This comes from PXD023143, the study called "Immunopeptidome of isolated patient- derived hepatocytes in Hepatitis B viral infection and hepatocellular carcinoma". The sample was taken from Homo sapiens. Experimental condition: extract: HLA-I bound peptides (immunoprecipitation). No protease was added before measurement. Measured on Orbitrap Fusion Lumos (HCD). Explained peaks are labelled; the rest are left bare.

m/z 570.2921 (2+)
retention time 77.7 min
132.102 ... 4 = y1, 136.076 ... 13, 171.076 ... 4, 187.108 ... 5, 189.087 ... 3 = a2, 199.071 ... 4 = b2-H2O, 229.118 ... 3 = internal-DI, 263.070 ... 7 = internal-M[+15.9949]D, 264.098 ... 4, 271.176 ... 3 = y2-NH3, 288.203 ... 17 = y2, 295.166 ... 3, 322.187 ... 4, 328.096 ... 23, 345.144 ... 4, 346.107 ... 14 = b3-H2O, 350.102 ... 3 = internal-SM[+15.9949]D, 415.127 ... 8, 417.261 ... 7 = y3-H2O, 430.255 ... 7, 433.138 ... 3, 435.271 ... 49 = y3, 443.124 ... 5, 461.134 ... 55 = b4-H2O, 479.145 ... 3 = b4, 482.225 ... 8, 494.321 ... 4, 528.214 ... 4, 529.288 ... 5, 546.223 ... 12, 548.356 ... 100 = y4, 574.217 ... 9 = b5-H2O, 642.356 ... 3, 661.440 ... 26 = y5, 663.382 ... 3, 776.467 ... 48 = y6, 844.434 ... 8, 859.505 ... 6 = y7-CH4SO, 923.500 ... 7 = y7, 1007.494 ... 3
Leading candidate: ESM[+15.9949]DILFRI
Conf.: 99%
PTMs: oxidation on M3
Chemical formula: C50H82N12O16S
Theoretical neutral mass: 1138.5692 Da
Precursor error: +0.4 ppm
Protein match: Ufm1-specific protease 2 (UFSP2, Q9NUQ7)
Protein's organism: Homo sapiens